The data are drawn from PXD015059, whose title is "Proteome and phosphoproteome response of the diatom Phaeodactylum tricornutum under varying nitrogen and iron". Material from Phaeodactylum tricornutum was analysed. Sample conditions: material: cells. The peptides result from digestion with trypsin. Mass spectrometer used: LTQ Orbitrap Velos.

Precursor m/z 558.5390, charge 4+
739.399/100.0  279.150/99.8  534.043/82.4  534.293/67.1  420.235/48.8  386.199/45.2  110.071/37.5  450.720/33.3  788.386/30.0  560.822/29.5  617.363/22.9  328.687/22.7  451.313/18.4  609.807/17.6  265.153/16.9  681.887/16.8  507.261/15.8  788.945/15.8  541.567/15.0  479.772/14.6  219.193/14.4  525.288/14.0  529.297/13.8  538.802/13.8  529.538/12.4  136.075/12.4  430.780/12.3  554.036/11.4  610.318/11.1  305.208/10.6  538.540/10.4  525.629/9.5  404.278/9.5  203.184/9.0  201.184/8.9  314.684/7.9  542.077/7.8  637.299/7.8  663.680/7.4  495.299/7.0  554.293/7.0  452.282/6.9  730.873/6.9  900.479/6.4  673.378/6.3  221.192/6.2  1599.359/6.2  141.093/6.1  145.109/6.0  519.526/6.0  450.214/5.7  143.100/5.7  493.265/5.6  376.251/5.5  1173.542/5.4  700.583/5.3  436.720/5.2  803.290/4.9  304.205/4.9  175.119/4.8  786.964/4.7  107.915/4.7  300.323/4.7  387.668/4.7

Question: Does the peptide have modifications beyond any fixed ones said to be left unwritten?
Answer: Yes. What should be reported: an iTRAQ 8-plex tag on the N-terminus, phosphorylation on S12 and an iTRAQ 8-plex tag on K13.

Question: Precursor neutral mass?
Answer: First m/z − 1.00728, then × 4: 2230.127 Da.

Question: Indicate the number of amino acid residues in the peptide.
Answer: Its length is 13 residues.

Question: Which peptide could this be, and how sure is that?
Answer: (+304.21)-DHVDELMEIRAS(+79.97)K(+304.21) [almost certain]

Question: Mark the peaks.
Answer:
ion	m/z
imm(H)	110.071
b(2)++	279.150
whole tag	305.208
b(3)++	328.687
b(4)++	386.199
b(1)	420.235
y(5)-H3PO4++	430.780
b(5)++	450.720
y(1)	451.313
y(5)++	479.772
y(6)-H3PO4++	495.299
b(6)++	507.261
a(2)	529.297
precursor-H3PO4++++	534.043
precursor-H3PO4++++ isotope	534.293
precursor-H2O++++	554.036
y(7)-H3PO4++	560.822
y(7)++	609.807
y(8)-H3PO4++	617.363
b(8)++	637.299
y(9)-H3PO4++	681.887
y(9)++	730.873
y(10)-H3PO4++	739.399
y(10)++	788.386
y(11)-H3PO4++	788.945

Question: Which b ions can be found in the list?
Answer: b1, b2, b3, b4, b5, b6 and b8.